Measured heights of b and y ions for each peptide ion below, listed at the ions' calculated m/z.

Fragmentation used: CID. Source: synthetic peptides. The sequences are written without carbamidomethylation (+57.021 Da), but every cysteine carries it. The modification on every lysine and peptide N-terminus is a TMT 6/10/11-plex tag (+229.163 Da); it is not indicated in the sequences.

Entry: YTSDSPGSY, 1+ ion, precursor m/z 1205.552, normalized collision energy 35
393.23:5 = b(1),
423.19:2 = y(4),
494.28:5 = b(2),
581.31:5 = b(3),
696.34:100 = b(4),
783.37:43 = b(5),
813.33:1 = y(8),
880.42:2 = b(6),
937.45:6 = b(7),
1024.48:18 = b(8)

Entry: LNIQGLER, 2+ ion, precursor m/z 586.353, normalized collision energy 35
175.12:20 = y(1),
304.16:3 = y(2),
343.25:25 = b(1),
417.25:2 = y(3),
457.30:57 = b(2),
474.27:19 = y(4),
570.38:36 = b(3),
602.33:14 = y(5),
698.44:70 = b(4),
715.41:26 = y(6),
755.46:70 = b(5),
829.45:88 = y(7),
868.55:59 = b(6),
997.59:100 = b(7)

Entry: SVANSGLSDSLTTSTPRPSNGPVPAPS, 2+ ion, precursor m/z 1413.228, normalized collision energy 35
416.27:5 = b(2),
487.31:3 = b(3),
601.35:6 = b(4),
624.34:1 = y(7),
688.38:11 = b(5),
732.88:2 = y(15) 2+,
745.40:18 = b(6),
858.49:11 = b(7),
883.46:1 = y(18) 2+,
922.46:3 = y(10),
940.97:2 = y(19) 2+,
945.52:7 = b(8),
952.50:2 = b(17) 2+,
984.49:1 = y(20) 2+,
1044.54:5 = b(19) 2+,
1060.55:100 = b(9),
1069.54:4 = y(22) 2+,
1078.56:3 = y(11),
1113.06:4 = y(23) 2+,
1147.58:13 = b(10),
1170.08:4 = y(24) 2+,
1175.62:42 = y(12),
1178.60:4 = b(22) 2+,
1205.60:4 = y(25) 2+,
1228.13:33 = b(23) 2+,
1255.13:1 = y(26) 2+,
1260.66:10 = b(11),
1276.66:27 = y(13),
1312.18:78 = b(25) 2+,
1360.71:8 = b(26) 2+,
1361.71:13 = b(12),
1363.70:12 = y(14),
1462.76:2 = b(13),
1464.74:19 = y(15),
1549.79:6 = b(14),
1565.79:17 = y(16),
1650.84:14 = b(15),
1678.88:6 = y(17),
1747.89:3 = b(16),
1765.91:59 = y(18),
1880.93:6 = y(19),
1903.99:4 = b(17),
1967.97:18 = y(20)

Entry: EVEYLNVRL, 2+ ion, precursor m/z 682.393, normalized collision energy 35
288.20:2 = y(2),
359.21:20 = b(1),
387.27:3 = y(3),
458.28:10 = b(2),
501.31:5 = y(4),
503.29:3 = y(8) 2+,
587.32:40 = b(3),
614.40:6 = y(5),
616.85:100 = b(8) 2+,
750.39:25 = b(4),
777.46:31 = y(6),
863.47:20 = b(5),
906.50:16 = y(7),
977.51:23 = b(6),
1005.57:24 = y(8),
1076.58:11 = b(7)

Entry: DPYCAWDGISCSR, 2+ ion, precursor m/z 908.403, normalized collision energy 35
345.20:27 = b(1),
422.18:1 = y(3),
509.21:4 = y(4),
605.31:5 = b(3),
606.25:1 = y(10) 2+,
622.30:1 = y(5),
679.32:100 = y(6),
736.31:2 = y(12) 2+,
765.34:7 = b(4),
794.35:9 = y(7),
836.38:12 = b(5),
980.43:9 = y(8),
1022.46:8 = b(6),
1051.46:7 = y(9),
1137.49:81 = b(7),
1194.51:6 = b(8),
1211.49:6 = y(10),
1307.59:7 = b(9),
1374.56:2 = y(11),
1394.62:2 = b(10),
1471.61:56 = y(12),
1641.69:1 = b(12)

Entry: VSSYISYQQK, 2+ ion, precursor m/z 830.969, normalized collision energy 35
329.24:31 = b(1),
376.28:48 = y(1),
416.27:17 = b(2),
503.30:19 = b(3),
504.33:37 = y(2),
623.34:3 = y(8) 2+,
632.39:30 = y(3),
666.37:53 = b(4),
666.85:18 = y(9) 2+,
779.45:70 = b(5),
795.46:40 = y(4),
866.48:28 = b(6),
882.49:100 = y(5),
995.57:46 = y(6),
1029.55:13 = b(7),
1157.60:28 = b(8),
1158.64:37 = y(7),
1245.67:25 = y(8),
1285.66:26 = b(9),
1332.70:71 = y(9)

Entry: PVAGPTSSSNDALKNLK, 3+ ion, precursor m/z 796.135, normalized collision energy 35
376.28:11 = y(1),
426.29:19 = b(2),
480.83:7 = y(4) 2+,
489.36:6 = y(2),
497.33:20 = b(3),
537.38:6 = y(5) 2+,
554.35:14 = b(4),
572.89:100 = y(6) 2+,
603.40:15 = y(3),
630.41:3 = y(7) 2+,
687.43:3 = y(8) 2+,
730.95:3 = y(9) 2+,
752.45:5 = b(6),
774.46:8 = y(10) 2+,
817.98:4 = y(11) 2+,
839.48:4 = b(7),
868.50:3 = y(12) 2+,
892.50:17 = b(14) 2+,
917.03:31 = y(13) 2+,
926.51:3 = b(8),
945.54:55 = y(14) 2+,
949.52:18 = b(15) 2+,
960.66:9 = y(4),
981.06:44 = y(15) 2+,
1006.06:15 = b(16) 2+,
1013.55:3 = b(9),
1030.59:9 = y(16) 2+,
1073.74:4 = y(5),
1127.59:2 = b(10),
1144.78:8 = y(6),
1242.62:30 = b(11),
1259.81:2 = y(7),
1313.65:2 = b(12),
1426.74:2 = b(13),
1460.88:1 = y(9),
1547.92:1 = y(10)

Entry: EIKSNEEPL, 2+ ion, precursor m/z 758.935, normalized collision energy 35
229.15:2 = y(2),
358.20:1 = y(3),
359.21:3 = b(1),
458.80:1 = b(4) 2+,
472.30:2 = b(2),
515.82:5 = b(5) 2+,
579.83:2 = y(8) 2+,
580.34:27 = b(6) 2+,
644.86:100 = b(7) 2+,
693.39:12 = b(8) 2+,
829.55:2 = b(3),
1030.63:1 = b(5),
1045.57:2 = y(7),
1158.66:3 = y(8),
1159.67:4 = b(6),
1288.71:9 = b(7)

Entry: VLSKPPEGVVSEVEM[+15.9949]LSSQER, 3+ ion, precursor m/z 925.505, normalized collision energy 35
442.32:20 = b(2),
443.81:60 = b(4) 2+,
605.38:60 = b(7) 2+,
606.28:40 = y(5),
633.89:40 = b(8) 2+,
683.43:100 = b(9) 2+,
719.37:40 = y(6),
732.96:80 = b(10) 2+,
776.48:40 = b(11) 2+,
783.38:20 = y(14) 2+,
841.00:40 = b(12) 2+,
866.40:20 = y(7),
886.61:60 = b(4),
890.53:80 = b(13) 2+,
944.95:40 = y(17) 2+,
955.06:60 = b(14) 2+,
995.45:20 = y(8),
1028.57:40 = b(15) 2+,
1085.12:40 = b(16) 2+,
1094.51:20 = y(9),
1128.63:40 = b(17) 2+,
1223.56:60 = y(10),
1266.78:40 = b(8),
1300.70:40 = b(20) 2+,
1310.59:100 = y(11),
1409.66:20 = y(12),
1565.75:20 = y(14)